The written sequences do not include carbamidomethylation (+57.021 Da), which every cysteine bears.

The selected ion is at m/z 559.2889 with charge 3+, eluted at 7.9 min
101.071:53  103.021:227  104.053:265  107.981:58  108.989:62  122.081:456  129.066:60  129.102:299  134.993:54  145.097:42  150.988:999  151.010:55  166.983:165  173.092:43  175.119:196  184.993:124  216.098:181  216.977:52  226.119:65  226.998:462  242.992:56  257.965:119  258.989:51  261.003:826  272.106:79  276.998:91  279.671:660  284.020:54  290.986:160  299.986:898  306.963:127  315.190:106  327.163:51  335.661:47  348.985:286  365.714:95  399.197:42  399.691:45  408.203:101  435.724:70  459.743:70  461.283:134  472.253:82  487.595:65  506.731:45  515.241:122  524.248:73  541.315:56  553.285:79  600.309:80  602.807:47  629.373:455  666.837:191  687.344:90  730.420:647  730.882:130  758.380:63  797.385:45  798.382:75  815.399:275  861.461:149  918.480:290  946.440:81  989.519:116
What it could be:
#1 TNKGASQAGMTAPGTKR	99%
Elemental formula: C67H118N24O24S
Calculated mass: 1674.8472 Da
Precursor mass error: -1.4 ppm
Intensity explained: 46%
Bond coverage: 11 of 16
From protein: Calponin-1 (CNN1, P51911)
Residues: 210-226
Taxon: Homo sapiens
Measured neutral mass: 1674.845 Da
Peaks accounted for:
imm(Q): 101.071
imm(M): 104.053
internal GA: 129.066
internal TA-CO: 145.097
internal TA: 173.092
y1: 175.119
b2: 216.098
internal APG: 226.119
y5++: 279.671
y6++: 315.190
b3-NH3: 327.163
b7-NH3++: 335.661
y7++: 365.714
b9-H2O++: 399.197
b9-NH3++: 399.691
b9++: 408.203
y9++: 459.743
y4: 461.283
b5: 472.253
y15+++: 487.595
b11-H2O++: 515.241
b11++: 524.248
parent-H2O+++: 553.285
y12++: 602.807
y6: 629.373
y14++: 666.837
b7: 687.344
y7: 730.420
y15++: 730.882
b8: 758.380
b9-H2O: 797.385
b9: 815.399
y8: 861.461
y9: 918.480
b10: 946.440
y10: 989.519

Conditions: The sample analysed here came from Homo sapiens. Deep proteome mapping of normal healthy human ureter tissue. Whole-tissue protein extract was prefractionated by OFFGel isoelectric focusing into 12 fractions, each digested and analysed separately, and the resulting proteome was compared qualitatively with urine, urinary exosome, kidney, bladder and prostate databases. Experimental condition: run type: fraction series; material: ureter tissue; clinical group: healthy; extract: whole tissue protein extract, OFFGel isoelectric focusing prefractionation, tryptic digest; method: Q Exactive, 120 min reversed-phase gradient, DDA; fraction: OFFGel fraction 8. Peptides were fragmented with HCD.